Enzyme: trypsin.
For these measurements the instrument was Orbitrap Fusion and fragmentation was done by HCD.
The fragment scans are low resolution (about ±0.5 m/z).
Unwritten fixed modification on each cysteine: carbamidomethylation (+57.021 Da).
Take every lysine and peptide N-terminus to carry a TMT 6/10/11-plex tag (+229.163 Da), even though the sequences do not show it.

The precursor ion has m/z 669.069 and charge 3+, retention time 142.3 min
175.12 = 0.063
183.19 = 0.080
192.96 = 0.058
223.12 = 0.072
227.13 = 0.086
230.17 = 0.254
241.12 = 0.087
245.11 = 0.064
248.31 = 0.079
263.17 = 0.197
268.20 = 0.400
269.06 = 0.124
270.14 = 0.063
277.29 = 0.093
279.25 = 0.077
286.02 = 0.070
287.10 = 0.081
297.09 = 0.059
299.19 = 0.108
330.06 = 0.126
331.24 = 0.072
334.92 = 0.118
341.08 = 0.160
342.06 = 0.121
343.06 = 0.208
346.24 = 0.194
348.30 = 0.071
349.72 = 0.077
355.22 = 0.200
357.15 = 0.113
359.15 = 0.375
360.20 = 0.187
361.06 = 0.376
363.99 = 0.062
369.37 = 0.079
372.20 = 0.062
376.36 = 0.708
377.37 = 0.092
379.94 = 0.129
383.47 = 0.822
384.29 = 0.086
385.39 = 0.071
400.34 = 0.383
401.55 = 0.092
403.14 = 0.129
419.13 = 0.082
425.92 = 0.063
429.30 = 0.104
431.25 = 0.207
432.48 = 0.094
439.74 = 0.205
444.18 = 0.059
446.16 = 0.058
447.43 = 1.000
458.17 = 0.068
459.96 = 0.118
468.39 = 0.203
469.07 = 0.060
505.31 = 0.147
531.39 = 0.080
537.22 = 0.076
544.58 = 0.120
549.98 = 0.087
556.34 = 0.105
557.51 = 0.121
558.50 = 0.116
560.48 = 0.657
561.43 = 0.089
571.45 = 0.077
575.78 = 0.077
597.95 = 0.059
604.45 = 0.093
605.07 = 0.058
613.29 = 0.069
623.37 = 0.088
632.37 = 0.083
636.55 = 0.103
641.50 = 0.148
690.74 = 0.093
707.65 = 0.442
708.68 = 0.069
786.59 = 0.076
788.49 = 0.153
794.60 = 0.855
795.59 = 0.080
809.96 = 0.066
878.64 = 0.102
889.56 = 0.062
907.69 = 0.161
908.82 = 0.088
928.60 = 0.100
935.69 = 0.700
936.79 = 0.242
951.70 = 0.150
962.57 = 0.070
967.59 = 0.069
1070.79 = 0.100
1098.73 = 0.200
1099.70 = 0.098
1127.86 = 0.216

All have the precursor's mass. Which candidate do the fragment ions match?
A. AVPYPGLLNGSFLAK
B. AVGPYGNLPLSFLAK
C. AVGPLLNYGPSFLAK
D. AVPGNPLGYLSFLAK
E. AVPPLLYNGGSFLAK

D fits best.

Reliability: 99%
Identified fragments: y2 at 447.43; y5 at 794.60; b6²⁺ at 383.47; y1 at 376.36; b8 at 935.69; y3 at 560.48; y4 at 707.65; b2 at 400.34; b8 isotope at 936.79; y8 at 1127.86; b8²⁺ at 468.39; b9 at 1098.73; y6 at 907.69; b7 at 878.64; y7 at 1070.79; b9 isotope at 1099.70; y1 isotope at 377.37; y3 isotope at 561.43; y6 isotope at 908.82; b9²⁺ at 549.98; y5 isotope at 795.59; y4 isotope at 708.68